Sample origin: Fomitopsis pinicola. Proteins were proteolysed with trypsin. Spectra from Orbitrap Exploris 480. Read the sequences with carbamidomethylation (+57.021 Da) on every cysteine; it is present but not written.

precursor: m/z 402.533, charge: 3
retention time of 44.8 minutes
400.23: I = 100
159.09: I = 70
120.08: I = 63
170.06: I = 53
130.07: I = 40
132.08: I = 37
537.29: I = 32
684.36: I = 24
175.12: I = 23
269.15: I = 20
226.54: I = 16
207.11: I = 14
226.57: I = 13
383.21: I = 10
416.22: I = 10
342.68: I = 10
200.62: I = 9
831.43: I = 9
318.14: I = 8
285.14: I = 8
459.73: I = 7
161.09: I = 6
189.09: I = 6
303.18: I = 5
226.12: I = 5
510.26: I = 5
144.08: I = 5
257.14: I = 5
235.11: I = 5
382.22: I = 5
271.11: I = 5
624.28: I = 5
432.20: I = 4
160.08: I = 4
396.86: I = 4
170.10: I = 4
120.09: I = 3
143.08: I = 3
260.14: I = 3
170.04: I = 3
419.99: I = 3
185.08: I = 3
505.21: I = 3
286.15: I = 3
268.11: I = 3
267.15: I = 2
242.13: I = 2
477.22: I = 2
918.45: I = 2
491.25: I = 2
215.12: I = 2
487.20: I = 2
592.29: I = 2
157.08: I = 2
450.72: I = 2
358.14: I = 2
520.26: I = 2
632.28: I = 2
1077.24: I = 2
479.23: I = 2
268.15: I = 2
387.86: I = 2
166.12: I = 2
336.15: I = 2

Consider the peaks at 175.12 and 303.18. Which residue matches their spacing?
The interval measures 128.06 and matches glutamine (Q), residue mass 128.06.

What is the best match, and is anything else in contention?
{"WTSFFHPQR": "firm, 99%"}

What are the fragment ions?
400.23 y3, 159.09 W immonium, 120.08 F immonium, 537.29 y4, 684.36 y5, 175.12 y1, 269.15 y4²⁺, 383.21 y3-NH3, 416.22 y6²⁺, 342.68 y5²⁺, 200.62 y3²⁺, 831.43 y6, 318.14 int(TSF-H2O), 285.14 int(FH), 459.73 y7²⁺, 161.09 int(TS-CO), 189.09 int(TS), 303.18 y2, 226.12 int(PQ), 510.26 y8²⁺, 257.14 int(FH-CO), 382.22 y3-H2O, 432.20 int(FFH), 396.86 precursor-NH3³⁺, 260.14 a2, 286.15 y2-NH3, 918.45 y7, 450.72 y7-H2O²⁺, 336.15 int(TSF)

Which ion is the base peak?
You are looking at y3 at m/z 400.23, which corresponds to the last 3 residues (PQR), charge 1+.